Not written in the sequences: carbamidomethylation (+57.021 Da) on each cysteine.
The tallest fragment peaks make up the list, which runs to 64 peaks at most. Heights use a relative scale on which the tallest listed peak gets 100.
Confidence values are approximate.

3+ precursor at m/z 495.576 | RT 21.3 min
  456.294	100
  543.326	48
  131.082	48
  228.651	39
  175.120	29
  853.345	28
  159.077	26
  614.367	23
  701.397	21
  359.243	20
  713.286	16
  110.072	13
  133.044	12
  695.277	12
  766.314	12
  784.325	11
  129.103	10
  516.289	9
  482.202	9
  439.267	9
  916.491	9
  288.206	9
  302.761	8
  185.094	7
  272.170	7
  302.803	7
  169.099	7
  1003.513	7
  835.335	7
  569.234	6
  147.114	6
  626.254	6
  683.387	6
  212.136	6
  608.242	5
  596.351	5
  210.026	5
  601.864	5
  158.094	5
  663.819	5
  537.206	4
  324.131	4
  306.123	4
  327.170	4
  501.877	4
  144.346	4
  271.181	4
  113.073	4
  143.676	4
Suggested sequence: SAADHSGSASASPALR (0.99)
Modifications: none; Matched intensity: 85%; Cleavages seen: 12 of 15; From protein: WD repeat-containing protein 7 (Wdr7, Q9ERH3); Protein's organism: Rattus norvegicus
Assigned peaks:
ion	m/z
imm H	110.072
a2	131.082
y1-17	158.094
b2	159.077
internal PA	169.099
y1	175.120
internal SP	185.094
y4(2+)	228.651
y2-17	271.181
y5(2+)	272.170
y2	288.206
internal ADH	324.131
internal ASPA	327.170
y3	359.243
y4-17	439.267
y4	456.294
b5	482.202
y5	543.326
b6	569.234
y6-18	596.351
b7-18	608.242
y6	614.367
b7	626.254
y14(2+)	663.819
y7-18	683.387
b8-18	695.277
y7	701.397
b8	713.286
b9-18	766.314
b9	784.325
b10-18	853.345
y10	916.491
y11	1003.513

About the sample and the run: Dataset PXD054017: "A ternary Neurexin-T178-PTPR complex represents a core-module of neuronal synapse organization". Organisms in this study: Mus musculus and Rattus norvegicus. Enzymatic digestion was performed using trypsin. For these spectra the fragmentation method was HCD.